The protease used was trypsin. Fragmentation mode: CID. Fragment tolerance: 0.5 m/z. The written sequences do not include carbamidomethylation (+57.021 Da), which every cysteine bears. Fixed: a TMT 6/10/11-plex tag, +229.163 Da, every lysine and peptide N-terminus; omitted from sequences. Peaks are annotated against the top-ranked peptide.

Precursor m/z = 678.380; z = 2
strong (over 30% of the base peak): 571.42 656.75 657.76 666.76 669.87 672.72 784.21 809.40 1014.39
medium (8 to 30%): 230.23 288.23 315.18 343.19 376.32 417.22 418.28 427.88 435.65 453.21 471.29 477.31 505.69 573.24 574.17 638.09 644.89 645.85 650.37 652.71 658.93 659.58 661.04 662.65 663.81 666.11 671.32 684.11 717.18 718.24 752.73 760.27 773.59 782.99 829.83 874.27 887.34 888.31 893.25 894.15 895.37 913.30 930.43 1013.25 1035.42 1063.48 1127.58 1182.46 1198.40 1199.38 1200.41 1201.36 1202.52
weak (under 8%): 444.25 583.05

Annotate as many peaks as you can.
315.18 a1 | 343.19 b1 | 444.25 b2 | 573.24 b3 | 574.17 b3 isotope | 684.11 y5 | 887.34 b6 | 1013.25 y8

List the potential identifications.
1) LTEVSQFFR 95%

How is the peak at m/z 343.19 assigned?
m/z 343.19 is assigned as b1, that is, the first residue (L), charge 1+.

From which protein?
480-kDa ankyrinG (Ank3, W6PPR4), residues 2578 to 2586.

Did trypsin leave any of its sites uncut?
The peptide contains none.

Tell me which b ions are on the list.
b1, b2, b3 and b6.